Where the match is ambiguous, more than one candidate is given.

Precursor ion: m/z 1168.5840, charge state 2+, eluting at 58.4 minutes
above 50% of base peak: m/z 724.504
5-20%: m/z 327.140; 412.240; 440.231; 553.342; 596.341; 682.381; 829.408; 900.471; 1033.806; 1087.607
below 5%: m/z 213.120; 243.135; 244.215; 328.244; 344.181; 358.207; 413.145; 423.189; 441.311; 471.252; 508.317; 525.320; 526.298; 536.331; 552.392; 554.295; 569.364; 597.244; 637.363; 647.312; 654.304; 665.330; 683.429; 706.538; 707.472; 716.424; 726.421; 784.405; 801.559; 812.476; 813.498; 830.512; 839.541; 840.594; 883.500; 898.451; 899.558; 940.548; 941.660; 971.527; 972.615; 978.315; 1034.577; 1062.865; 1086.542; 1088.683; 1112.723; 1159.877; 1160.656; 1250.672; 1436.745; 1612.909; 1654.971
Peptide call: PDNILEFAADYFTDPRLPNK
Posterior probability: 0.90
Mods: none
Molecular formula: C107H158N26O33
Theoretical neutral mass: 2335.1485 Da
Matched intensity: 19%
Order not fixed by the main ion series: P1-N3, I4-F7, A9-D10, T13-L17, P18-K20
Interpreted peaks: 358.207 [y3] | 940.548 [y8] | 1087.607 [y9] | 1250.672 [y10] | 1436.745 [y12] | 327.140 [b3] | 829.408 [b7] | 900.471 [b8] | 423.189 [b4-NH3] | 665.330 [b6-NH3] | 1086.542 [b19-H2O++]

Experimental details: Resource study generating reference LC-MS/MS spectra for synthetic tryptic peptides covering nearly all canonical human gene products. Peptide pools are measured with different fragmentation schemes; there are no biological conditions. Fragmentation by HCD. Origin: chemical peptide synthesis.